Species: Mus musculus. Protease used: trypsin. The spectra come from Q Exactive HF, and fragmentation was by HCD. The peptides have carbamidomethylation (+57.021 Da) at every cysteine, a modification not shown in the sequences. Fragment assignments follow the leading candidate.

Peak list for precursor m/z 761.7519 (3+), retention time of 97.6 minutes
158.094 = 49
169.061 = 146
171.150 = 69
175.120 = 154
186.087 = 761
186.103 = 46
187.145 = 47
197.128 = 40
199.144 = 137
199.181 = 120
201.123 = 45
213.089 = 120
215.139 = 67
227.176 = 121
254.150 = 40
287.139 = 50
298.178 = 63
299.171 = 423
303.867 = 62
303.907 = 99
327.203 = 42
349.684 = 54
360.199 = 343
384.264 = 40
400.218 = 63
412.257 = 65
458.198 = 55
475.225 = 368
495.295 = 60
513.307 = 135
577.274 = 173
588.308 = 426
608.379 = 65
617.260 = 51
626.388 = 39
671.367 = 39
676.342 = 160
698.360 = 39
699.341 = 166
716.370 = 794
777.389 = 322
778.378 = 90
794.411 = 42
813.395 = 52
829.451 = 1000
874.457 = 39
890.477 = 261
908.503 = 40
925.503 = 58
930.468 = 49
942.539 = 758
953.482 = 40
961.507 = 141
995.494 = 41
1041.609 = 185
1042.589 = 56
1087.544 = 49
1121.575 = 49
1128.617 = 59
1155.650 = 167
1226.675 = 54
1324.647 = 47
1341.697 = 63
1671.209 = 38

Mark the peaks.
| m/z | ion |
|---|---|
| 175.120 | y1 +R |
| 360.199 | y3 +NA |
| 475.225 | y4 +D |
| 588.308 | y5 +I |
| 716.370 | y6 +Q |
| 829.451 | y7 +L |
| 942.539 | y8 +L |
| 1041.609 | y9 +V |
| 1155.650 | y10 +N |
| 1226.675 | y11 +A |
| 186.087 | b2 +GQ |
| 299.171 | b3 +I |
| 412.257 | b4 +L |
| 513.307 | b5 +T |
| 626.388 | b6 +L |
| 1341.697 | b13 |
| 458.198 | y4-NH3 |
| 698.360 | y6-H2O |
| 699.341 | y6-NH3 |
| 349.684 | y6-H2O++ |
| 169.061 | b2-NH3 |
| 495.295 | b5-H2O |
| 608.379 | b6-H2O |
| 925.503 | b9-H2O |
| 158.094 | a2 |
| 187.145 | internal-LT-CO |
| 197.128 | internal-LT-H2O |
| 199.181 | internal-IL-CO |
| 215.139 | internal-LT |
| 227.176 | internal-IL |
| 327.203 | internal-NVL |

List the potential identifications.
1. GQILTLTTDNANVLLQIDNAR (0.99)